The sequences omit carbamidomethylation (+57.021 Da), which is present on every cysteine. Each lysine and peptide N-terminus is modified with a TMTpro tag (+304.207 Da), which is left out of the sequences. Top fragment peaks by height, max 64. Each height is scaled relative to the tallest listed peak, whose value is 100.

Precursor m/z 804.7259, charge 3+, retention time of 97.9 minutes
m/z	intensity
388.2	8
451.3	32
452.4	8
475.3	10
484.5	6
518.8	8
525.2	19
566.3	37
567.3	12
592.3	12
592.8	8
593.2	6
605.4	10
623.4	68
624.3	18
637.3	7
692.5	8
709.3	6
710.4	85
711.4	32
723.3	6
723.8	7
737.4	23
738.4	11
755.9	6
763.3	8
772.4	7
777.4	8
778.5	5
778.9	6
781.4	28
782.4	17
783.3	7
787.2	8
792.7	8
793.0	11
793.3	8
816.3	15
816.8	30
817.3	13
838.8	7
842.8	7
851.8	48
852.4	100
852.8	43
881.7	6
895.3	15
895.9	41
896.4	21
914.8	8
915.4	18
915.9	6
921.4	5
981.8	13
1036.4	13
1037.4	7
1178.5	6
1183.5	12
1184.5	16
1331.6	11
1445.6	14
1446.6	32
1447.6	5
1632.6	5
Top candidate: GYPDPSDFFDWASGDK
Assignment confidence: 0.99
Share of listed intensity explained: 63% | Backbone bonds with an ion: 12 of 15 | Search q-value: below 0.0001 | Source protein: Transcriptional regulator, PadR family (KY5_5407c, A0A291QG53) | Location: 143-158 | Taxon: Streptomyces formicae | Neutral mass: 2411.156 Da
Assignments:
ion	m/z
b_12(2+)	852.4
y_4	710.4
y_3	623.4
y_2	566.3
y_1	451.3
y_4 iso1	711.4
b_11(2+)	816.8
y_5	781.4
b_4	737.4
y_13(2+)	896.4
b_2	525.2
y_3 iso1	624.3
y_5 iso1	782.4
b_13(2+)	895.3
b_10	1445.6
b_15(2+)	981.8
b_7	1036.4
y_2 iso1	567.3
b_8(2+)	592.3
b_8	1183.5
b_4 iso1	738.4
y_3-18	605.4
y_1 iso1	452.4
b_14-18(2+)	914.8
y_4-18	692.5
y_12(2+)	838.8
b_7 iso1	1037.4
b_10(2+)	723.8
b_12-18(2+)	842.8
y_6(2+)	484.5
a_4	709.3
b_6	921.4

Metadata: Sample from Streptomyces formicae. Experimental condition: material: whole-cell biomass; medium: SFM agar; time: 5 days growth. Proteolysis: trypsin. Fragmentation was carried out by CID, with Orbitrap Eclipse as the instrument. Low-resolution MS/MS; allow 0.5 m/z on fragment masses.